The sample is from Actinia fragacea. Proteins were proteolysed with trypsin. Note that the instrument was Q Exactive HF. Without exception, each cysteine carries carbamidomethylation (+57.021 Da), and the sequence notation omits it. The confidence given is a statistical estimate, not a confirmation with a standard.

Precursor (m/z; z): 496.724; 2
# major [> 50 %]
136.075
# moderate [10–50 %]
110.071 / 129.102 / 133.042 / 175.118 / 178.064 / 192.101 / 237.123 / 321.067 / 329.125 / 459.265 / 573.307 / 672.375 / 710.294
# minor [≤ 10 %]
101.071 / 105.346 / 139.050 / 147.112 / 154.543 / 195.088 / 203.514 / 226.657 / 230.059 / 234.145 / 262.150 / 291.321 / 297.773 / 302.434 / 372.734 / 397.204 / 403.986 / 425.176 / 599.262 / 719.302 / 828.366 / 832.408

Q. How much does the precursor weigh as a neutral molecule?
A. The value is 991.433 Da, the product of (m/z − 1.00728) and 2.

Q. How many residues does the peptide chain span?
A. Residue count: 8.

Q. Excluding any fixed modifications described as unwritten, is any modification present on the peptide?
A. None.

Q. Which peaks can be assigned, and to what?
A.
175.118,y1 +R
459.265,y4 +GQV
573.307,y5 +N
672.375,y6 +V
832.408,y7 +C
321.067,b2 +CC
133.042,a1
101.071,imm. Q

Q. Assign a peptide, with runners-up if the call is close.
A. CCVNGQVR 99%

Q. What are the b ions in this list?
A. b2.